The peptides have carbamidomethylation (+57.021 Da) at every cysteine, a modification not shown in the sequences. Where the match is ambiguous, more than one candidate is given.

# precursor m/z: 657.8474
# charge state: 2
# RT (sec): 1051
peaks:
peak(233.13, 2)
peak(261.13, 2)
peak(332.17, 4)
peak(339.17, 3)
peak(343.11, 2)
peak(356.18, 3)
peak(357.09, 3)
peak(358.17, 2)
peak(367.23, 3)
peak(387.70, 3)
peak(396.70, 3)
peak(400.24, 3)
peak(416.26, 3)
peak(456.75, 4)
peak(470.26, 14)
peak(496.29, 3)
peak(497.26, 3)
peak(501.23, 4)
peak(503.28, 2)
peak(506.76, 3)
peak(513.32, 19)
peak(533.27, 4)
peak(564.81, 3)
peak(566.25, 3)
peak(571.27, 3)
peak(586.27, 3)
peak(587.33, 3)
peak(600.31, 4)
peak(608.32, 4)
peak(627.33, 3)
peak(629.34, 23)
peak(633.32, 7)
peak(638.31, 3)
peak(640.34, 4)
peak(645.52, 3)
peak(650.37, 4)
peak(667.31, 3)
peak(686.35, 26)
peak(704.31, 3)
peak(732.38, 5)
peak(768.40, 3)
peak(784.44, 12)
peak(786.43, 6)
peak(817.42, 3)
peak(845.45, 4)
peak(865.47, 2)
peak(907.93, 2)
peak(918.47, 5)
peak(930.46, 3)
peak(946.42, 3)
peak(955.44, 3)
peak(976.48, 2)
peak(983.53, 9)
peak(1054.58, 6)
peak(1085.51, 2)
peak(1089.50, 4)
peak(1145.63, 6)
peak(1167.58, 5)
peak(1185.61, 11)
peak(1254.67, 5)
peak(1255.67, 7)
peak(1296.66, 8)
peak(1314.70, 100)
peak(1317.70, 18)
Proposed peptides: {"M(ox)LAAQGVDPGLAR": "99%"}
Formula: C55H95N17O18S
Monoisotopic mass: 1313.6762 Da
Mass error: +3.1 ppm
Intensity explained: 39%
Bond coverage: 6 of 12
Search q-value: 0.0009
Taxon: Homo sapiens
Neutral mass: 1313.680 Da
Residues whose order the peaks leave open: M1-L2, G6-D8, G10-R13
Assigned peaks: 233.13 is a2, 261.13 is b2, 332.17 is b3, 416.26 is y4, 456.75 is y9 2+, 496.29 is y5-NH3, 513.32 is y5, 571.27 is b6-NH3, 784.44 is y8, 983.53 is y10, 1054.58 is y11, 1314.70 is parent

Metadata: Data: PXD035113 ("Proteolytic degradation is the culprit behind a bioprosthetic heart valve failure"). The sample was sourced from Homo sapiens. Protein digestion was performed with trypsin. Acquisition instrument: maXis.